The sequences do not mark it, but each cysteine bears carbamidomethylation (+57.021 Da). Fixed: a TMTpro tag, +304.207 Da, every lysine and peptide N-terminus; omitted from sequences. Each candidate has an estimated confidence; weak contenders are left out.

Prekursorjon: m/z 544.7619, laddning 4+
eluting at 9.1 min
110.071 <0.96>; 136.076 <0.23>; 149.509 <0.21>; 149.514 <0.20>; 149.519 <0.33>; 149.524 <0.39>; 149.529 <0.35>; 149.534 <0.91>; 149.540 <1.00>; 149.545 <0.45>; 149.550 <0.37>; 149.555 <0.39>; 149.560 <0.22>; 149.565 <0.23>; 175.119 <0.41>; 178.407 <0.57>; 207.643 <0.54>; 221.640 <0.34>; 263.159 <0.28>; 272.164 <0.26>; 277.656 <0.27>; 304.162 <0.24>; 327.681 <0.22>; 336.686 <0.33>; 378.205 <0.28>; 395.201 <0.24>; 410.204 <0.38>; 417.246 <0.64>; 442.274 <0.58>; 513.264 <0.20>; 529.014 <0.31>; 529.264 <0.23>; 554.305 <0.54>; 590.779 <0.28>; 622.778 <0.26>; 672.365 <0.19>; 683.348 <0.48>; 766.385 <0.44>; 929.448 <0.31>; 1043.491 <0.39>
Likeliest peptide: HTEM(+15.99)IHNYM(+15.99)EHLER, probability 99%
Chemical formula: C86[13C]7H143N25[15N]2O29S2; Calculated monoisotopic mass: 2175.0162 Da; Cleavages seen: 11 of 13; Species: Homo sapiens; Observed mass: 2175.018 Da
Labelled peaks:
110.071 <0.96> = immonium H; 136.076 <0.23> = immonium Y; 149.509 <0.21> = ?; 149.514 <0.20> = ?; 149.519 <0.33> = ?; 149.524 <0.39> = ?; 149.529 <0.35> = ?; 149.534 <0.91> = ?; 149.540 <1.00> = ?; 149.545 <0.45> = ?; 149.550 <0.37> = ?; 149.555 <0.39> = ?; 149.560 <0.22> = ?; 149.565 <0.23> = ?; 175.119 <0.41> = y1+; 178.407 <0.57> = ?; 207.643 <0.54> = ?; 221.640 <0.34> = b1++; 263.159 <0.28> = b2-H2O++; 272.164 <0.26> = b2++; 277.656 <0.27> = y4++; 304.162 <0.24> = y2+; 327.681 <0.22> = b3-H2O++; 336.686 <0.33> = b3++; 378.205 <0.28> = ?; 395.201 <0.24> = b7+++; 410.204 <0.38> = b4++; 417.246 <0.64> = y3+; 442.274 <0.58> = b1+; 513.264 <0.20> = ?; 529.014 <0.31> = ?; 529.264 <0.23> = ?; 554.305 <0.54> = y4+; 590.779 <0.28> = y9-CH4SO++; 622.778 <0.26> = y9++; 672.365 <0.19> = b3+; 683.348 <0.48> = y5+; 766.385 <0.44> = y6-CH4SO+; 929.448 <0.31> = y7-CH4SO+; 1043.491 <0.39> = y8-CH4SO+

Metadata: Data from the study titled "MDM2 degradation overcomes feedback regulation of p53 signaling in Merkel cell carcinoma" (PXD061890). Material from Homo sapiens was analysed. The digestion used trypsin. The measurements used Orbitrap Fusion Lumos as the mass spectrometer and HCD for fragmentation.